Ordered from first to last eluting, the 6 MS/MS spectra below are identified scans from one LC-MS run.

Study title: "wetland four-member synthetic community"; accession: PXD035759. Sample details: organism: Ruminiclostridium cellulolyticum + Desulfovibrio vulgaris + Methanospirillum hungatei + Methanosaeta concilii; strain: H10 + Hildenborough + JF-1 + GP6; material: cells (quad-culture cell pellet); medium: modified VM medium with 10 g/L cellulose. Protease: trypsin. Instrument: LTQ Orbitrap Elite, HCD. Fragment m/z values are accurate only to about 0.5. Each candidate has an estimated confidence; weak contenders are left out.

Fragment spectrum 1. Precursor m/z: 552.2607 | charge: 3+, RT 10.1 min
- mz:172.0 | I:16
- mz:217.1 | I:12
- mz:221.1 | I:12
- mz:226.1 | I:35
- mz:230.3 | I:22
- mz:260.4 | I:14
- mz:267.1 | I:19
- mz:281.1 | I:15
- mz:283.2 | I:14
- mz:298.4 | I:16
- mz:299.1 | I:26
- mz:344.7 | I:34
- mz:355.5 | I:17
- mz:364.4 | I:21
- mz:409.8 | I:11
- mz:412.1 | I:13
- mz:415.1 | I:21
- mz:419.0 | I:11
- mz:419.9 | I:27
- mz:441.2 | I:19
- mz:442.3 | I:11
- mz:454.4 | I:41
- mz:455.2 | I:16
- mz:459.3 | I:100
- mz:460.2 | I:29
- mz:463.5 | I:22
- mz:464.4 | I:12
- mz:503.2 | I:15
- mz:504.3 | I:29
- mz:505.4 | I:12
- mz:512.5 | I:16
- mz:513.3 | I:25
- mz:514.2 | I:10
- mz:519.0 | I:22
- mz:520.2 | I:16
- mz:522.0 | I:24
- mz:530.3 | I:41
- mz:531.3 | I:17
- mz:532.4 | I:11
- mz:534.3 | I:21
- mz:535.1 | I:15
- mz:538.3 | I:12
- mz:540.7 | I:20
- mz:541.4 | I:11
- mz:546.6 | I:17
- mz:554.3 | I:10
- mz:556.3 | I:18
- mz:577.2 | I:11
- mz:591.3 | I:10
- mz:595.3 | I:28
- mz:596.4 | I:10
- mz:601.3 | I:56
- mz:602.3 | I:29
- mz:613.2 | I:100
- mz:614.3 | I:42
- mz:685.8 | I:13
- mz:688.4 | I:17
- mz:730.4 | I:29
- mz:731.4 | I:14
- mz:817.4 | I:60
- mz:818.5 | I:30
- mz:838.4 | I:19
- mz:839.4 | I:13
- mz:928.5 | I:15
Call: HESTTGPQSEAAPGTGK [99%]
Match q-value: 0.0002
Matched peaks: 230.3 y5++, 267.1 b2+, 419.9 b8++, 441.2 y5-H2O+, 454.4 b9-H2O++, 459.3 y5+, 460.2 y5+ isotope, 463.5 b9++, 522.0 y11++, 530.3 y6+, 531.3 y6+ isotope, 538.3 b5-H2O+, 546.6 parent-H2O+++, 556.3 b5+, 601.3 y7+, 602.3 y7+ isotope, 613.2 b6+, 614.3 b6+ isotope, 730.4 y8+, 731.4 y8+ isotope, 817.4 y9+, 818.5 y9+ isotope, 838.4 b8+, 839.4 b8+ isotope

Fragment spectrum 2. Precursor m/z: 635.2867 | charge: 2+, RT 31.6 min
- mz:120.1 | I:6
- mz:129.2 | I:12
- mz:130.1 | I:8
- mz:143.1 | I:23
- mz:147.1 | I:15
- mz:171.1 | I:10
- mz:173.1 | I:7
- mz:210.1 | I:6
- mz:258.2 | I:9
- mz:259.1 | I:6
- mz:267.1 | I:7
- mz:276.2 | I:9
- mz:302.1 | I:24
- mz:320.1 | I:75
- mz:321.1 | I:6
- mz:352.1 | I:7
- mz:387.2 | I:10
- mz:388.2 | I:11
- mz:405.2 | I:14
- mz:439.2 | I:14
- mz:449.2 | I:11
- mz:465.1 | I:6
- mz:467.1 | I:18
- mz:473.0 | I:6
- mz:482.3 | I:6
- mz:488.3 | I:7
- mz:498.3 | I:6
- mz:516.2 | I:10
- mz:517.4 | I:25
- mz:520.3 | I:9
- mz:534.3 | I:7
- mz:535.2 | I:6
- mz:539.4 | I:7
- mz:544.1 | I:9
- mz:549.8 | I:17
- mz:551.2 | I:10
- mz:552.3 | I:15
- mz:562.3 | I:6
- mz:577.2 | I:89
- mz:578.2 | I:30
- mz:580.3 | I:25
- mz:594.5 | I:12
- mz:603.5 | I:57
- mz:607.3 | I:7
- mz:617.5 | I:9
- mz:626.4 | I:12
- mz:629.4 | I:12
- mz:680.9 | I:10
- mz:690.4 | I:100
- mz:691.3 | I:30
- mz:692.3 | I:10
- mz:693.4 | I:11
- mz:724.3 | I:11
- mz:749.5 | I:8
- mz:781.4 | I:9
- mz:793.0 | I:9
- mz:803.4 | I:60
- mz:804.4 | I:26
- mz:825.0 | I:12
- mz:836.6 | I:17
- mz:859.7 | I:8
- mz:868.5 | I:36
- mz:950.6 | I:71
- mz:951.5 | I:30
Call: DGM(ox)FLLGDEEK [99%]
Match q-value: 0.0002
Matched peaks: 120.1 imm. F, 129.2 y1-H2O+, 147.1 y1+, 173.1 b2+, 258.2 y2-H2O+, 276.2 y2+, 302.1 b3-H2O+, 320.1 b3+, 387.2 y3-H2O+, 388.2 y3-NH3+, 405.2 y3+, 439.2 a4+, 449.2 b4-H2O+, 467.1 b4+, 520.3 y4+, 562.3 b5-H2O+, 577.2 y5+, 578.2 y5+ isotope, 580.3 b5+, 626.4 parent-H2O++, 690.4 y6+, 691.3 y6+ isotope, 693.4 b6+, 803.4 y7+, 804.4 y7+ isotope, 950.6 y8+, 951.5 y8+ isotope

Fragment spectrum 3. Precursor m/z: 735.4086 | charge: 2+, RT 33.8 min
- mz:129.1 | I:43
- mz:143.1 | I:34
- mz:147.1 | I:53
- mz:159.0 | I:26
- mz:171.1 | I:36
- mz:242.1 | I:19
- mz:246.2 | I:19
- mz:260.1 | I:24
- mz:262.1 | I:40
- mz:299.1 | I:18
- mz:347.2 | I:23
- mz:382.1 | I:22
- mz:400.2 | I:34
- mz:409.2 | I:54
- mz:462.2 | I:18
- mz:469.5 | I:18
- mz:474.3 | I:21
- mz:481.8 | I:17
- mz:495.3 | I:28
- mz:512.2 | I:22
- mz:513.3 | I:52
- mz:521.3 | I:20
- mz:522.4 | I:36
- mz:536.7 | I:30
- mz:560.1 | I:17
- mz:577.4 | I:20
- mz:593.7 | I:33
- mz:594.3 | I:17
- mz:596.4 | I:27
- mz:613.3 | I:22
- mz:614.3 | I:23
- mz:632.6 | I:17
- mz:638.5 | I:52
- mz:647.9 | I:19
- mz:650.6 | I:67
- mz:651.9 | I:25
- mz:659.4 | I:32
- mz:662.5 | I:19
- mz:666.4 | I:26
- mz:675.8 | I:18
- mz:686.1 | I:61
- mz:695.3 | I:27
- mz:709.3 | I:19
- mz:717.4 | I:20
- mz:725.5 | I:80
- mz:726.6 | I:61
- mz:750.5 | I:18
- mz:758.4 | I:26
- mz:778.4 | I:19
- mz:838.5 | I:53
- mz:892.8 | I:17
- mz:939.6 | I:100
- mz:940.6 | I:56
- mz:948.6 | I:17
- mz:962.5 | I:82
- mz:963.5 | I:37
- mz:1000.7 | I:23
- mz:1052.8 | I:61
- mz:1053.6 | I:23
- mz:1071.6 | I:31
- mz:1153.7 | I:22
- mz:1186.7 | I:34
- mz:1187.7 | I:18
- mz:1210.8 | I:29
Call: VAIDANKVHIFDK [99%]
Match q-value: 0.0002
Matched peaks: 129.1 y1-H2O+, 143.1 a2+, 147.1 y1+, 171.1 b2+, 262.1 y2+, 409.2 y3+, 522.4 y4+, 594.3 y10++, 650.6 y11++, 659.4 y5+, 662.5 b12++, 686.1 y12++, 695.3 b7-NH3+, 758.4 y6+, 948.6 b9+, 1000.7 y8+, 1071.6 y9+, 1186.7 y10+, 1187.7 y10+ isotope

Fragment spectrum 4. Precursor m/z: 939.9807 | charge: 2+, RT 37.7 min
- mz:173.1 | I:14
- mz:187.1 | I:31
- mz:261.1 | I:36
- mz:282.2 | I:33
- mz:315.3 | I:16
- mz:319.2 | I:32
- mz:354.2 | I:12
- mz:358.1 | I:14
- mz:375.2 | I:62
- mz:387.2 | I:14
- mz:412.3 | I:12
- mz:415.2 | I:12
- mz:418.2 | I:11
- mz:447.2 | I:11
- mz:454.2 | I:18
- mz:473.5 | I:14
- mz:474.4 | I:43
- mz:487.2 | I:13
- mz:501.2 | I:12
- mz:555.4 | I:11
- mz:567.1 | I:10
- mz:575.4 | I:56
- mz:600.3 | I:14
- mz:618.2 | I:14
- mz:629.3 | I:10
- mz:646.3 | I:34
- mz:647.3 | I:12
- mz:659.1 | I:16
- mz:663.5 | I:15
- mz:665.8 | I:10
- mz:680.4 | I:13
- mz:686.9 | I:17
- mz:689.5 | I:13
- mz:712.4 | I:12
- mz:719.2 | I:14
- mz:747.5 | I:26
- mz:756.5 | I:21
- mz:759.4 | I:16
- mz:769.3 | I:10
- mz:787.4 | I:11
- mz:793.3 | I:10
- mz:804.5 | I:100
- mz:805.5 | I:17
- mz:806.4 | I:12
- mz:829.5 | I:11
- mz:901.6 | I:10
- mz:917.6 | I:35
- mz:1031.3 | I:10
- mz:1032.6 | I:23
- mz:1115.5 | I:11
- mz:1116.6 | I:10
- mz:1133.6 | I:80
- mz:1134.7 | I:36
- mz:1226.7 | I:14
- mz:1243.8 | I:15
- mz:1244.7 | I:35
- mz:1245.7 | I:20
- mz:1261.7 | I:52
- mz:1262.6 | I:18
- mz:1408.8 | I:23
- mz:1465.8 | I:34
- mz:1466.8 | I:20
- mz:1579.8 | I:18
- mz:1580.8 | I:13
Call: VSINGFQTDIGTATVNNK [99%]
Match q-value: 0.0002
Matched peaks: 187.1 b2+, 261.1 y2+, 282.2 b3-H2O+, 375.2 y3+, 474.4 y4+, 575.4 y5+, 600.3 b6-H2O+, 646.3 y6+, 647.3 y6+ isotope, 747.5 y7+, 787.4 y8-NH3+, 804.5 y8+, 805.5 y8+ isotope, 829.5 b8-H2O+, 917.6 y9+, 1032.6 y10+, 1133.6 y11+, 1134.7 y11+ isotope, 1244.7 y12-NH3+, 1245.7 y12-NH3+ isotope, 1261.7 y12+, 1262.6 y12+ isotope, 1408.8 y13+, 1465.8 y14+, 1466.8 y14+ isotope, 1579.8 y15+, 1580.8 y15+ isotope

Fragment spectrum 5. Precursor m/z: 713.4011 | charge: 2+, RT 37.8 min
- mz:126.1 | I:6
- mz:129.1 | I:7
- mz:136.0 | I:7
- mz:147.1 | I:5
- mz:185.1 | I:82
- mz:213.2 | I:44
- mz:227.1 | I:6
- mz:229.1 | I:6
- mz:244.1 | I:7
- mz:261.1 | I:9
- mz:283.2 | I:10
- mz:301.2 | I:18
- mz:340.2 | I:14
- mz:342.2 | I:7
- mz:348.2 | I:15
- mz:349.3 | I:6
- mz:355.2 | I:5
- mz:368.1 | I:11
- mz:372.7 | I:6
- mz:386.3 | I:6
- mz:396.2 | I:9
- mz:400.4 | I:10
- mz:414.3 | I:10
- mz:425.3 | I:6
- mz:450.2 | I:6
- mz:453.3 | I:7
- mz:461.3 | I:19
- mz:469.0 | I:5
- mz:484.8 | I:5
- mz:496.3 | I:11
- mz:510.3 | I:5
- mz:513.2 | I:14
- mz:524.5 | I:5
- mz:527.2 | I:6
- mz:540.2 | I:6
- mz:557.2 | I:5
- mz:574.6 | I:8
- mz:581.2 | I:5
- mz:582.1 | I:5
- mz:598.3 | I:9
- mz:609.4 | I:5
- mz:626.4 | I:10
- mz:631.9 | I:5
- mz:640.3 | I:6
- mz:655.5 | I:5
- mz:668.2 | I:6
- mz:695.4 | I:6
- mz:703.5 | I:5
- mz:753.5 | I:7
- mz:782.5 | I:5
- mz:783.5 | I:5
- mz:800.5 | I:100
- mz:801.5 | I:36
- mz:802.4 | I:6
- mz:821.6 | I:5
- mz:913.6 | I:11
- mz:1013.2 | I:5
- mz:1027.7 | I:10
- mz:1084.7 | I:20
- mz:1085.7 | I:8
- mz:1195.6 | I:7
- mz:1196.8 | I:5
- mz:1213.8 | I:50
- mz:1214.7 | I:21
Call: IVEGNIPEILSNK [99%]
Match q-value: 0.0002
Matched peaks: 129.1 y1-H2O+, 147.1 y1+, 185.1 a2+, 213.2 b2+, 244.1 y2-NH3+, 261.1 y2+, 342.2 b3+, 348.2 y3+, 461.3 y4+, 496.3 b5-NH3+, 513.2 b5+, 598.3 y11-H2O++ or a6+, 609.4 b6-NH3+, 626.4 b6+, 695.4 a7+, 703.5 y6+, 782.5 y7-H2O+, 800.5 y7+, 801.5 y7+ isotope, 913.6 y8+, 1027.7 y9+, 1084.7 y10+, 1085.7 y10+ isotope, 1195.6 y11-H2O+, 1196.8 y11-H2O+ isotope, 1213.8 y11+, 1214.7 y11+ isotope

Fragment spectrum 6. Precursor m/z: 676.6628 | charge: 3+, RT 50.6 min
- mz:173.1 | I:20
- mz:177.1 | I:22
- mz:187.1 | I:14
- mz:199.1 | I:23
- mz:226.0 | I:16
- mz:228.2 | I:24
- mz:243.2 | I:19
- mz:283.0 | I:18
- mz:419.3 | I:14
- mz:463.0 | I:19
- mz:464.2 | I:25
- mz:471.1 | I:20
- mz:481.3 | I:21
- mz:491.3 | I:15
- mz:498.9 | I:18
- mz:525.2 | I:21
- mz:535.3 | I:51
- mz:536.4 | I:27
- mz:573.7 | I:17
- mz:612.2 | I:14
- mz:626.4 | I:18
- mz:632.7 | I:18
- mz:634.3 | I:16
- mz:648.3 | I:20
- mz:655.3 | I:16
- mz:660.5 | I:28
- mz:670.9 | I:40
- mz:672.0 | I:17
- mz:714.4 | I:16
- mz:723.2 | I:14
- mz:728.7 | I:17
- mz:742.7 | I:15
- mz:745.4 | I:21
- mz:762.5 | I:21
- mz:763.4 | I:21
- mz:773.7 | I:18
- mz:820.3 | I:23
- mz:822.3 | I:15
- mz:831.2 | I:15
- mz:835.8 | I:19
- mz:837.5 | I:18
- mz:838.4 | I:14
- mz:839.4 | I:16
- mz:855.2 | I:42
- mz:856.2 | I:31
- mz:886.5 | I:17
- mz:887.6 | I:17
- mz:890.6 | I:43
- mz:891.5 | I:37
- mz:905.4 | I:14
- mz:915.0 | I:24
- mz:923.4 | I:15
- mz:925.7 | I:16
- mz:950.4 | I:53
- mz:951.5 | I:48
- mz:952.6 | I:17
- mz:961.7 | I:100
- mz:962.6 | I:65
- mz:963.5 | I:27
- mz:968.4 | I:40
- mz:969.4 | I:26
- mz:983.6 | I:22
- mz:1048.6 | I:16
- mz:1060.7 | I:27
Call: EYGM(ox)EDNLVAGANIAGFLK [99%]
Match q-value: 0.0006
Matched peaks: 243.2 y2-NH3+, 464.2 y4+, 481.3 y10++, 535.3 y5+, 626.4 b5+, 648.3 y6+, 670.9 parent-H2O+++, 723.2 b6-H2O+, 762.5 y7+, 855.2 b7+, 890.6 y9+, 950.4 y18++ or b8-H2O+, 961.7 y10+, 962.6 y10+ isotope, 968.4 b8+, 969.4 b8+ isotope, 1060.7 y11+